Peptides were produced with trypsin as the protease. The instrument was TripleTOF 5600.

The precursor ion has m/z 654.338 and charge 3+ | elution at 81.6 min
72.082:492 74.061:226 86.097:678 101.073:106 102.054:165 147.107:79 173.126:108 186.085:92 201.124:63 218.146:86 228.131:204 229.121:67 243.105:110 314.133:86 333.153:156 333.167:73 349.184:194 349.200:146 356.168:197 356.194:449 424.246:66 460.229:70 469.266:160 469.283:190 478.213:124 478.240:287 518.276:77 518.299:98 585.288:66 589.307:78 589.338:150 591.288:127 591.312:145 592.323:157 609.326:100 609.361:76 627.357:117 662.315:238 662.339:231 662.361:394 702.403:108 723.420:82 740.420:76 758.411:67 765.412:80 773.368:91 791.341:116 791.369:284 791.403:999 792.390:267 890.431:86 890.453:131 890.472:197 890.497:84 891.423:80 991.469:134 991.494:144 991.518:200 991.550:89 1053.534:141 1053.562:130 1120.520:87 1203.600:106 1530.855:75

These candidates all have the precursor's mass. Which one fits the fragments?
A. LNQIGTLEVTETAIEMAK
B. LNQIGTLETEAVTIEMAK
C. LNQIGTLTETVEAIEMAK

The peptide is LNQIGTLTETVEAIEMAK (C). Matched b and y fragment ions: 12 for A, 13 for B and 16 for C.

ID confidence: near certain
Fragment ions:
y1: 147.107
y1^2+: 74.061
y2: 218.146
y3: 349.184
y4: 478.240
y5: 591.312
y6: 662.361
y7: 791.403
y8: 890.472
y9: 991.518
y10: 1120.520
b2: 228.131
b3: 356.194
b4: 469.283
b6: 627.357
b7: 740.420
y2-NH3: 201.124
y4-H2O: 460.229
y7-H2O: 773.368
y11-H2O: 1203.600
b6-H2O: 609.326
b7-NH3: 723.420
b10-H2O: 1053.562
VE internal: 229.121
NQ internal: 243.105
immonium V: 72.082
immonium L/I: 86.097
immonium Q: 101.073
immonium E: 102.054